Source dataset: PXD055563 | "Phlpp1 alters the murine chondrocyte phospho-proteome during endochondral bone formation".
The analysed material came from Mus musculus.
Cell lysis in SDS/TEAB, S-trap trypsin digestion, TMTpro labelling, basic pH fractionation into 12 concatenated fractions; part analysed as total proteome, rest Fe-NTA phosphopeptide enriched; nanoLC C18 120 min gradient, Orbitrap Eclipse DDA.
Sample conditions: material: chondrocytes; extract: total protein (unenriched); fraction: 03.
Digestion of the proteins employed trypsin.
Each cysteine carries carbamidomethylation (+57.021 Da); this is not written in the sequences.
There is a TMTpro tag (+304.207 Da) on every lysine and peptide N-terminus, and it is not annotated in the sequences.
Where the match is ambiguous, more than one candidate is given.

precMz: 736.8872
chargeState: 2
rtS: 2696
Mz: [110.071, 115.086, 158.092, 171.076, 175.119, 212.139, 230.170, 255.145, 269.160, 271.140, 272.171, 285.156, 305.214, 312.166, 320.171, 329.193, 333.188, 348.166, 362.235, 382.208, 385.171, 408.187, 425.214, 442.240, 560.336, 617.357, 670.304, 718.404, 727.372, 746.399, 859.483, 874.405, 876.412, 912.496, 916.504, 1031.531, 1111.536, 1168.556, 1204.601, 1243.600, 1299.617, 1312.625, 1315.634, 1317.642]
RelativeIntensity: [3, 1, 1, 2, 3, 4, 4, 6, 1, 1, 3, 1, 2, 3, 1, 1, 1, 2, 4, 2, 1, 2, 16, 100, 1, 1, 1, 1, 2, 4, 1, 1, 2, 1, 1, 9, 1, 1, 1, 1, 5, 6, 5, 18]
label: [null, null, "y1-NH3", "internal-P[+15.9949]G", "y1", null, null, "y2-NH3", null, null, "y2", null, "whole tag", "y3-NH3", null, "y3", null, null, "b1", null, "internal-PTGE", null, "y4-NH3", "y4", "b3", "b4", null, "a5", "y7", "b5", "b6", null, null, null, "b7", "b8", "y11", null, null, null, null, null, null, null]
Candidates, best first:
1. GPTGELGDP[+15.9949]GPR | highly likely
Mods: oxidation on P9; Chemical formula: C56[13C]7H102N16[15N]2O22; Calculated mass: 1471.7592 Da; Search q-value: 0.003; Protein: Collagen, type IX, alpha 3 (Col9a3, A2ACT7); Species: Mus musculus; Measured neutral mass: 1471.760 Da; Residues whose order the peaks leave open: P2-T3